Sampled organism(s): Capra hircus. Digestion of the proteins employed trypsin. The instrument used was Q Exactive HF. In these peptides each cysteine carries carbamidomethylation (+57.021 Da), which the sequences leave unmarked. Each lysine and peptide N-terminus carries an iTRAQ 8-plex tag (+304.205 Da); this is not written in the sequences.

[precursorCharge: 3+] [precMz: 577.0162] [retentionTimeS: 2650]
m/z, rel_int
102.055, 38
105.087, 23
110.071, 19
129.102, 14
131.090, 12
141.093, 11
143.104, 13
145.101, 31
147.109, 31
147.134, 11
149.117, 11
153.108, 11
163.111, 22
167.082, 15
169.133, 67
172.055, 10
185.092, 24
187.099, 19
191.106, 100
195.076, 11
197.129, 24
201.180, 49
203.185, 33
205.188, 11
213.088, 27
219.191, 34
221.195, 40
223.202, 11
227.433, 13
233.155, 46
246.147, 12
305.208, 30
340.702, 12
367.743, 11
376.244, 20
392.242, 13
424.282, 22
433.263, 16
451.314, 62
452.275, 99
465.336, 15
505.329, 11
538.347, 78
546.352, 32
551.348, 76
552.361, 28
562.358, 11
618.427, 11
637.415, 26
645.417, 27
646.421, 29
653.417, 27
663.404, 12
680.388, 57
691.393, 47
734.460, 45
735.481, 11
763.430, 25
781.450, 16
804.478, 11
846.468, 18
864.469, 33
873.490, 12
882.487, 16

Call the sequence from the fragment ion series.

The 3+ precursor at m/z 577.0162 corresponds to a neutral mass of 1728.027 Da.

y ladder from the C-terminus, baseline water + proton = 19.018:
y1 451.314: +432.296 = K(+304.21)
y2 538.347: +87.033 = S
y3 637.415: +99.068 = V
y4 734.460: +97.045 = P
How far from the last y ion to MH+? 994.57 = residues not identified by this step

The b-ion series, read from the N-terminus, with a start of 1.007 (one proton):
b1 452.275: +451.268 = F with the terminal +304.21
b2 551.348: +99.073 = V
b3 680.388: +129.040 = E
b4 781.450: +101.062 = T
b5 882.487: +101.037 = T

Given the precursor mass, the b ion at 882.487 and the y ion at 734.460 break bonds that are 113.09 apart: L/I

For the matched peptide, FVETTLPVSK, the calculated mass is 1728.028 Da. These steps cannot tell L from I.

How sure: 99%
Ions assigned:
m/z 102.055: imm E
m/z 305.208: whole tag
m/z 367.743: y4 2+
m/z 424.282: y5 2+
m/z 451.314: y1
m/z 452.275: b1
m/z 538.347: y2
m/z 551.348: b2
m/z 637.415: y3
m/z 680.388: b3
m/z 734.460: y4
m/z 763.430: b4-H2O
m/z 781.450: b4
m/z 864.469: b5-H2O
m/z 882.487: b5